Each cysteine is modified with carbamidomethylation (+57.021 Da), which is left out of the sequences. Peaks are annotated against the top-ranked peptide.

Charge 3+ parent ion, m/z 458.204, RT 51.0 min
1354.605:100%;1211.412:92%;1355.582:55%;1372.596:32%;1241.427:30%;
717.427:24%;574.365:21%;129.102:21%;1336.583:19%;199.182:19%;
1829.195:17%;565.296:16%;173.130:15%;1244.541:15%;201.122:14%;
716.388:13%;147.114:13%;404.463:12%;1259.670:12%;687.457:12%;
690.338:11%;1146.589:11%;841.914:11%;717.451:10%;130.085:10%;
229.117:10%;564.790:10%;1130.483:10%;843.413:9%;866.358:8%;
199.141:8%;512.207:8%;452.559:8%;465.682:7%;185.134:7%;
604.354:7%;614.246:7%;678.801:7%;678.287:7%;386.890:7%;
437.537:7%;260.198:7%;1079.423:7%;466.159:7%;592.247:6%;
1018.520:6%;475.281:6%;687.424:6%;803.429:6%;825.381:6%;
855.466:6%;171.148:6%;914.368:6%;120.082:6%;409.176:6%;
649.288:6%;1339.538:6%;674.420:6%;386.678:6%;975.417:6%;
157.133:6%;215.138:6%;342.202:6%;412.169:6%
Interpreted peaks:
y1	147.114
y2	260.198
y11	1244.541
y1-H2O	129.102
y1-NH3	130.085
Putative IDs:
* QNATDITEAMLK and a calcium ion in place of two protons (+37.947 Da), position not fixed by the fragments (prob. 0.35)
Neutral mass: 1371.590 Da

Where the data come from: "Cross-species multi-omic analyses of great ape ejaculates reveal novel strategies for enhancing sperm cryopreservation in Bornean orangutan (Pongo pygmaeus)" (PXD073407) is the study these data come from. The study's record names Pan troglodytes and Pongo pygmaeus. The proteins were cleaved with trypsin. Acquisition was done on Orbitrap Fusion.